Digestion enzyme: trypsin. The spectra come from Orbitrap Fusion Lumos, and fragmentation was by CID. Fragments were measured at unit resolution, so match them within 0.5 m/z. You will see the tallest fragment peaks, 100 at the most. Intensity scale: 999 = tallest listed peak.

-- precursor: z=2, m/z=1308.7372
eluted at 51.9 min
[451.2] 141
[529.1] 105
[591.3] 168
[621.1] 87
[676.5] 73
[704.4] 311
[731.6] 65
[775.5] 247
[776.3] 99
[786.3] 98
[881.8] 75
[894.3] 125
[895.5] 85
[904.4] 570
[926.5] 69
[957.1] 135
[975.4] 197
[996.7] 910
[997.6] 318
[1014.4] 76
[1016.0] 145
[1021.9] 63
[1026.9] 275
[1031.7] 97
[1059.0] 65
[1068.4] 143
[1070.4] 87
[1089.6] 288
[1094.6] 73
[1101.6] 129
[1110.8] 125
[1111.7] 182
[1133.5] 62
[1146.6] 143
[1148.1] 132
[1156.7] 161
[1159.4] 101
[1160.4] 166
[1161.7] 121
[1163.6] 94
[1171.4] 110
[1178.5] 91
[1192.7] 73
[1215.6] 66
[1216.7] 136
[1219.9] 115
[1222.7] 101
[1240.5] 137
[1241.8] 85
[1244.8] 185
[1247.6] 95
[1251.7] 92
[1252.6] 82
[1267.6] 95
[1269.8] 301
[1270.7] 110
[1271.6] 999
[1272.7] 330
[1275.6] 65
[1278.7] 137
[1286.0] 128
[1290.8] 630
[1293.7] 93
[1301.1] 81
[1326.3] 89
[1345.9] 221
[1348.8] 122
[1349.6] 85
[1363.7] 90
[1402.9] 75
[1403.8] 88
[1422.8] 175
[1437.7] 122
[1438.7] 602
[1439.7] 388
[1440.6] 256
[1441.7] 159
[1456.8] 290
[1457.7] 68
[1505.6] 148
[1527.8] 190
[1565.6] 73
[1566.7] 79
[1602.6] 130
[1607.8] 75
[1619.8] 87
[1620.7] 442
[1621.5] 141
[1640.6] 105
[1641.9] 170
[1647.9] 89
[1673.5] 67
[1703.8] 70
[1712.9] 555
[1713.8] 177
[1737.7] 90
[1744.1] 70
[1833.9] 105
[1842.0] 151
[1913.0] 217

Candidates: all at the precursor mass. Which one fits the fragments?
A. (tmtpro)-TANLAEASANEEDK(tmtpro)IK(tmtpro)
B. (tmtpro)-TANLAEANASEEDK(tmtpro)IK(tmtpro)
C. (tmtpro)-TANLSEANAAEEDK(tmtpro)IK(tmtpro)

Selected: B, (tmtpro)-TANLAEANASEEDK(tmtpro)IK(tmtpro).

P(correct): 99%
Peak assignments:
- 996.7: y(3)
- 904.4: b(6)
- 1712.9: y(10)
- 1620.7: b(13)
- 997.6: y(3) isotope
- 704.4: b(4)
- 1456.8: y(7)
- 1089.6: b(8)
- 775.5: b(5)
- 1913.0: y(12)
- 975.4: b(7)
- 1527.8: y(8)
- 1111.7: y(4)
- 1713.8: y(10) isotope
- 1641.9: y(9)
- 591.3: b(3)
- 1842.0: y(11)
- 1505.6: b(12)
- 451.2: y(1)
- 957.1: y(12)++
- 776.3: b(5) isotope
- 1247.6: b(10)
- 1094.6: y(4)-NH3
- 676.5: a(4)
- 1457.7: y(7) isotope